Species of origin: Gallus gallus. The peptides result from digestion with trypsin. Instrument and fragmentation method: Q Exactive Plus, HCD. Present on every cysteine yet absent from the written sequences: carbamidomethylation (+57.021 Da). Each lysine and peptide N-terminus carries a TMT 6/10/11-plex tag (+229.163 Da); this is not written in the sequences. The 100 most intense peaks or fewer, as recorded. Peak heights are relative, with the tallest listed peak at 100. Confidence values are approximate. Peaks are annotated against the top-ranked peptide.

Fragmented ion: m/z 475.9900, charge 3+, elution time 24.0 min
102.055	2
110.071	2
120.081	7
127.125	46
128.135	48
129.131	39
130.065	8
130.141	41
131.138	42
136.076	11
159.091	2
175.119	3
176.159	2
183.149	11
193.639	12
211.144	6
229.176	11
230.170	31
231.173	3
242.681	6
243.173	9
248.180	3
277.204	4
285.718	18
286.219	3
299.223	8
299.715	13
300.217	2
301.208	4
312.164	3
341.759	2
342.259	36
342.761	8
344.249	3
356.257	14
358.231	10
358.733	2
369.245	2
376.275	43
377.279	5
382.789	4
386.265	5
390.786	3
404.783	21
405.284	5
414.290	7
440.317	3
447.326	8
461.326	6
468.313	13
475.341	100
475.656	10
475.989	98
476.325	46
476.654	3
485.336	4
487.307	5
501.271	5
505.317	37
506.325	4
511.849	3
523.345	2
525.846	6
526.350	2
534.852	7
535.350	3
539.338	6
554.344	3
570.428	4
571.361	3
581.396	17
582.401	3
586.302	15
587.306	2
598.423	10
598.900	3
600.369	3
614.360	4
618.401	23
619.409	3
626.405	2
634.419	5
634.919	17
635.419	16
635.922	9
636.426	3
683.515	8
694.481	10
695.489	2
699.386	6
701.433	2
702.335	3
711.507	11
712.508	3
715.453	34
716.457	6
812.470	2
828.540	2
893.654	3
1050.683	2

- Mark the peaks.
  376.275 = y1 | 505.317 = y2 | 618.401 = y3 | 715.453 = y4 | 358.231 = y4^2+ | 828.540 = y5 | 193.639 = b1^2+ | 485.336 = b2 | 243.173 = b2^2+ | 598.423 = b3 | 299.715 = b3^2+ | 711.507 = b4 | 356.257 = b4^2+ | 404.783 = b5^2+ | 461.326 = b6^2+ | 1050.683 = b7 | 525.846 = b7^2+ | 487.307 = y2-H2O | 511.849 = y7-H2O^2+ | 468.313 = b2-NH3 | 581.396 = b3-NH3 | 694.481 = b4-NH3 | 570.428 = a3 | 683.515 = a4 | 475.989 = prec^3+ | 183.149 = internal LP-CO | 211.144 = internal LP | 102.055 = immonium E | 230.170 = whole tag | 127.125 = reporter | 128.135 = reporter | 129.131 = reporter | 130.141 = reporter | 131.138 = reporter | 231.173 = whole tag M+1 | 300.217 = b3^2+ M+1 | 358.733 = y4^2+ M+1 | 377.279 = y1 M+1 | 405.284 = b5^2+ M+1 | 476.325 = prec^3+ M+1 | 506.325 = y2 M+1 | 526.350 = b7^2+ M+1 | 582.401 = b3-NH3 M+1 | 619.409 = y3 M+1 | 695.489 = b4-NH3 M+1 | 712.508 = b4 M+1 | 716.457 = y4 M+1

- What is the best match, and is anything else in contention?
  RVILPLEK (99%)